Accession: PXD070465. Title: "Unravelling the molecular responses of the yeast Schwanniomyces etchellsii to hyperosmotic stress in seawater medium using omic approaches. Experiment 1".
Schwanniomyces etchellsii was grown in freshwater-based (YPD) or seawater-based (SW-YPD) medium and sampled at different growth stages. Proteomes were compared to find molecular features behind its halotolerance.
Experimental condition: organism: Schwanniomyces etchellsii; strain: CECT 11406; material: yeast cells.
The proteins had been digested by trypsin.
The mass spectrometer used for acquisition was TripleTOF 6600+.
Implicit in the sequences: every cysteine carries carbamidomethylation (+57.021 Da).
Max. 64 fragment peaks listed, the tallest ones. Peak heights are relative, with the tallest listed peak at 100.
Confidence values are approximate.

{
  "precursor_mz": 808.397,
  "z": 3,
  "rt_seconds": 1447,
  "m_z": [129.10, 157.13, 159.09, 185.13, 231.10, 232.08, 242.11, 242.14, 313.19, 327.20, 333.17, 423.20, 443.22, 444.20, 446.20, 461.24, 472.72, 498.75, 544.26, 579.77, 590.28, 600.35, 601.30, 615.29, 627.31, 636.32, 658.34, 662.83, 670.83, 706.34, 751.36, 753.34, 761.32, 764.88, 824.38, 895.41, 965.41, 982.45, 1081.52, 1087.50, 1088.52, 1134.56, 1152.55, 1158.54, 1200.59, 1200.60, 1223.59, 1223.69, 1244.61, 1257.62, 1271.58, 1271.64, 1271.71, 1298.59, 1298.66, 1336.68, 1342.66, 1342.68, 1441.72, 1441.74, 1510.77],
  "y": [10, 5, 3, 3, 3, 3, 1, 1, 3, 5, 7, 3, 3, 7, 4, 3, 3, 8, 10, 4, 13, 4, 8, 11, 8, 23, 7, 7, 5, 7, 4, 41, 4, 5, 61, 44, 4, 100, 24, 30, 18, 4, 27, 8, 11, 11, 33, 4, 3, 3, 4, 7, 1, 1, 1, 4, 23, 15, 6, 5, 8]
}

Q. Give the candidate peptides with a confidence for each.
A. KPTPTTETCAIAAVSAAYEQDAK
How sure: almost certain, 99%

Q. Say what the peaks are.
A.
  129.10 y1-H2O
  157.13 internal-AI-CO
  185.13 internal-AI
  231.10 internal-TE
  232.08 internal-CA
  327.20 b3
  333.17 y3
  443.22 y4-H2O
  444.20 y4-NH3
  446.20 internal-TCAI
  461.24 y4
  544.26 b10++
  590.28 y5
  627.31 b12-H2O++
  636.32 b12++
  662.83 b13-H2O++
  753.34 y6
  764.88 b15++
  824.38 y7
  895.41 y8
  982.45 y9
  1081.52 y10
  1087.50 b10
  1152.55 y11
  1200.59 b11
  1223.59 y12
  1271.64 b12
  1336.68 y13
  1342.66 b13
  1441.74 b14
  1510.77 b15-H2O

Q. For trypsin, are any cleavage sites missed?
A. None present.

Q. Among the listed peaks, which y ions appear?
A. y3, y4, y5, y6, y7, y8, y9, y10, y11, y12 and y13.